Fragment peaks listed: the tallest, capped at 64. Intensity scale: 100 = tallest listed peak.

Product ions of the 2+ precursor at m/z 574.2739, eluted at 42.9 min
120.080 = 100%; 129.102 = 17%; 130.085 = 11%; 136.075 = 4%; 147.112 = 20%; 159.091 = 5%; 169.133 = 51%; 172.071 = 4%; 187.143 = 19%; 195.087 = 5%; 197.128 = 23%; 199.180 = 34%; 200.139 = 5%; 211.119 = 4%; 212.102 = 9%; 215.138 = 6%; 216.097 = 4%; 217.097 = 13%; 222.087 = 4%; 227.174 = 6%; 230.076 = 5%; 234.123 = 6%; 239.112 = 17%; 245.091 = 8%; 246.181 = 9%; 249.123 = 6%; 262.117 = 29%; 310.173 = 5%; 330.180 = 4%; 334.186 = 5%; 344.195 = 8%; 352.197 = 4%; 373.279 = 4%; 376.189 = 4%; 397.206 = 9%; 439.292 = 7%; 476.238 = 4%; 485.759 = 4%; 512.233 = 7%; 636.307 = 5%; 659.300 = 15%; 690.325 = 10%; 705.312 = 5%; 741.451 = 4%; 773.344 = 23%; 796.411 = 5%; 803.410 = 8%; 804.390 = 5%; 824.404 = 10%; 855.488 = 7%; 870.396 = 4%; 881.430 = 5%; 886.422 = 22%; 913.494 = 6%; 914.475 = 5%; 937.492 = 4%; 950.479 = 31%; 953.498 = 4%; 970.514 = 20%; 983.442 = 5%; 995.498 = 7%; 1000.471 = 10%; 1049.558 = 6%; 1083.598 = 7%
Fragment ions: 147.112 y1 | 310.173 y2 | 397.206 y3 | 512.233 y4 | 659.300 y5 | 773.344 y6 | 886.422 y7 | 1000.471 y8 | 262.117 b2 | 636.307 b5 | 129.102 y1-H2O | 130.085 y1-NH3 | 245.091 b2-NH3 | 234.123 a2 | 120.080 imm. F | 136.075 imm. Y
Proposed peptide: FNINFDSYK (99%)
Mods: none | Calculated mass: 1146.5346 Da | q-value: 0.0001 | Protein's organism: Caenorhabditis elegans | Measured neutral mass: 1146.533 Da

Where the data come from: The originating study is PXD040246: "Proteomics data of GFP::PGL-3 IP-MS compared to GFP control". Origin (species): Caenorhabditis elegans. Sample conditions: material: embryos; treatment: heat stress (26 °C); extract: GFP-Trap immunoprecipitation. Protease used: trypsin. Mass spectrometer: Orbitrap Exploris 480. Fragmentation method: HCD.